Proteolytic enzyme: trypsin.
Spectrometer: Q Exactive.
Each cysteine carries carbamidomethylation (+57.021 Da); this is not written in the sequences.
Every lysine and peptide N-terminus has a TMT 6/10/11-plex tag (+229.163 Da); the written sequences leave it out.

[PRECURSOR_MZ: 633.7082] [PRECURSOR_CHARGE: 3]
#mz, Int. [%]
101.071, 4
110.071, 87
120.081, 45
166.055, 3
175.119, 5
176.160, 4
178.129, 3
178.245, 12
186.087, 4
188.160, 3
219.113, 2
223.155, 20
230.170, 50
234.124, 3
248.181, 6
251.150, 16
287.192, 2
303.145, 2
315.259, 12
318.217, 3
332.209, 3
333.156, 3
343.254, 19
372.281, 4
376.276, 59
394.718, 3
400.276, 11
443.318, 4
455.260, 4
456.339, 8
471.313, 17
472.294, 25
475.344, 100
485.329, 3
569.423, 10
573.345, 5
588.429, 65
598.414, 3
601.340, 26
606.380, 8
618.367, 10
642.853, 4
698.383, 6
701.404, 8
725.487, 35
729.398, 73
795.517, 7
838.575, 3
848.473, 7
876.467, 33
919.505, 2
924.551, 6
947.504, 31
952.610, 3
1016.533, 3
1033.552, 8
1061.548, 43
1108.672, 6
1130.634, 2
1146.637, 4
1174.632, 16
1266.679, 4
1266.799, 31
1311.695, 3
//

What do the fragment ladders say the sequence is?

Converting the precursor at m/z 633.7082 (3+) to neutral mass gives 1898.103 Da.

From a start of water plus a proton (19.018), the y ions read from the C-terminal end:
y1 376.276: +357.258 = K(+229.16)
y2 475.344: +99.068 = V
y3 588.429: +113.085 = L/I
y4 725.487: +137.058 = H
y5 838.575: +113.088 = L/I
y6 952.610: +114.035 = N
The gap from the last y ion to the whole peptide (MH+) is 946.50, which corresponds to an unassigned stretch

b ions read from the N-terminal end; the starting point is a proton (1.007):
b1 343.254: +342.247 = L/I with the terminal +229.16
b2 472.294: +129.040 = E
b3 601.340: +129.046 = E
b4 729.398: +128.058 = Q
b5 876.467: +147.069 = F
b6 947.504: +71.037 = A
b7 1061.548: +114.044 = N
b8 1174.632: +113.084 = L/I
b9 1311.695: +137.063 = H
MH+ - H2O - last b ion: 569.40 = an unassigned stretch

The peptide in the match is IEEQFANLHIVK, at 1898.103 Da by calculation. The mass differences alone cannot distinguish L from I.

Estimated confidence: 0.99
Fragment ions: 101.071 Imm-Q, 110.071 Imm-H, 120.081 Imm-F, 186.087 AN internal, 219.113 FA internal, 223.155 LH-CO internal, 230.170 intact tag, 251.150 LH internal, 315.259 a1, 333.156 FAN internal, 343.254 b1, 376.276 y1, 472.294 b2, 475.344 y2, 573.345 a3, 588.429 y3, 601.340 b3, 701.404 a4, 725.487 y4, 729.398 b4, 838.575 y5, 848.473 a5, 876.467 b5, 919.505 a6, 947.504 b6, 952.610 y6, 1033.552 a7, 1061.548 b7, 1146.637 a8, 1174.632 b8, 1311.695 b9